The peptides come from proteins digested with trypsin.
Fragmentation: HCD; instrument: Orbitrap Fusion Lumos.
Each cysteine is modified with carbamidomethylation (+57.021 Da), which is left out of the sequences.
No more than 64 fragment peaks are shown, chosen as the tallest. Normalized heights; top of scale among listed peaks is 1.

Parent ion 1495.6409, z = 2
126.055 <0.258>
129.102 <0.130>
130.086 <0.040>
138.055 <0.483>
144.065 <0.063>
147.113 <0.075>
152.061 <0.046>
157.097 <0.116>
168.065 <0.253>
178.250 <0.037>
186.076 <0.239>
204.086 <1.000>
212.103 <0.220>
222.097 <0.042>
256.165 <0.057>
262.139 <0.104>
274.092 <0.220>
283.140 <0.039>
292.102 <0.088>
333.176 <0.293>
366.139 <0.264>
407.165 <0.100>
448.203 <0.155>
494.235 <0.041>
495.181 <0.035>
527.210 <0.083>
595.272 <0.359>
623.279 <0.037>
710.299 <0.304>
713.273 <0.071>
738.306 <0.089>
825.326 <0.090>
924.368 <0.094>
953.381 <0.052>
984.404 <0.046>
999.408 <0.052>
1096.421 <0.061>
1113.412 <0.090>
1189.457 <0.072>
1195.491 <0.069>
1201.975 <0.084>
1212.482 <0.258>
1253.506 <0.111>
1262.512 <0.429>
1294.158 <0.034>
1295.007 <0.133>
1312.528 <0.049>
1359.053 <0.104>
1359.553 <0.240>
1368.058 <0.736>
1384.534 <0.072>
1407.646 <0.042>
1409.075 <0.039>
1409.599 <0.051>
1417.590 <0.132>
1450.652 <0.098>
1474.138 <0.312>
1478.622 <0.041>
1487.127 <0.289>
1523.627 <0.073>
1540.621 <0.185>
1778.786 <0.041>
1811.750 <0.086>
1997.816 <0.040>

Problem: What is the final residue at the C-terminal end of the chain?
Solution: Lysine, K.

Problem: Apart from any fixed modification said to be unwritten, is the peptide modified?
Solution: Yes, namely carbamylation on the N-terminus.

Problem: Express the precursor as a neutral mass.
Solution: 2989.267 Da, i.e. (m/z − 1.00728) × 2.

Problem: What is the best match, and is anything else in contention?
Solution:
#1 (carb)-LVPNPGQEDADRDGVGDVCQDDFDADK (fairly confident)

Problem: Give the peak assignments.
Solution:
a1 129.102
y1-NH3 130.086
y1 147.113
b1 157.097
int. PN 212.103
b2 256.165
y2 262.139
int. PGQ 283.140
y3 333.176
y4 448.203
int. PNPGQ 494.235
int. PGQED 527.210
y5 595.272
int. PNPGQE 623.279
y6 710.299
y7 825.326
y8 953.381
y18++ 999.408
y9 1113.412
y10 1212.482
y23-H2O++ 1253.506
y23++ 1262.512
y25-H2O++ 1359.053
y25-NH3++ 1359.553
y25++ 1368.058
y12 1384.534
y26-NH3++ 1409.075
y26++ 1417.590
b13 1450.652
precursor-NH3++ 1487.127
y14 1540.621
b17 1778.786
y16 1811.750
y18 1997.816

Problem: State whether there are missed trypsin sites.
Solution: The count is 1, after R12.

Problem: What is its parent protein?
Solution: Cartilage oligomeric matrix protein (COMP, P49747), residues 486 to 512.